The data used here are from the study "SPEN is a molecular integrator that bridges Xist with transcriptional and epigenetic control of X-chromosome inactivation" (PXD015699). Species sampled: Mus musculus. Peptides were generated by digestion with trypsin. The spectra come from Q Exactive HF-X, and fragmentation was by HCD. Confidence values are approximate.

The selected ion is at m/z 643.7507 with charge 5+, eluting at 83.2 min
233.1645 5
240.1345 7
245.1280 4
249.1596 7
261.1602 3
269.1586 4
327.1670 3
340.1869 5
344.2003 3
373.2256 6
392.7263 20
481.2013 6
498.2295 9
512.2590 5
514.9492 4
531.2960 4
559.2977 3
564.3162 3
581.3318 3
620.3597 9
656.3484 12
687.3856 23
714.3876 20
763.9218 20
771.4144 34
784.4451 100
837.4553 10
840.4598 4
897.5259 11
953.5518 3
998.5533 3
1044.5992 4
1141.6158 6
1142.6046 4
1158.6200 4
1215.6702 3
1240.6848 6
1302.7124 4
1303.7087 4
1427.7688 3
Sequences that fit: {"GTKPFKPLEQLMGVFPAASGNFLPPTWRK": "probable, 90%"}
Elemental formula: C152H232N38O37S
Matched intensity: 82%
Backbone bonds with an ion: 11 of 28
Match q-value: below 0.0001
Protein match: 5'-3' exoribonuclease 2 (Xrn2, Q9DBR1)
Position in protein: 588-616
Taxon: Mus musculus
Precursor neutral mass: 3213.717 Da
Order not shown by the fragments: G1-F5, K6-E9, Q10-L11, M12-G13, P16-S19, G20-N21, P25-K29
Explained peaks:
ion	m/z
y5	687.3856
y5^2+	344.2003
y6 +P	784.4451
y6^2+	392.7263
y7 +L	897.5259
y8 +F	1044.5992
y10 +GN	1215.6702
y14^2+	771.4144
b5	531.2960
b9	998.5533
b11^2+ +QL	620.3597
b13 +MG	1427.7688
b13^2+	714.3876
b14^2+ +V	763.9218
b15^2+ +F	837.4553
y9-NH3	1141.6158
b3-H2O	269.1586
internal-FL-CO	233.1645
internal-PAA	240.1345
internal-PF	245.1280
internal-FL	261.1602
internal-PAAS	327.1670
internal-PLE	340.1869
internal-KPF	373.2256
internal-PAASGN	498.2295
internal-PLEQL	581.3318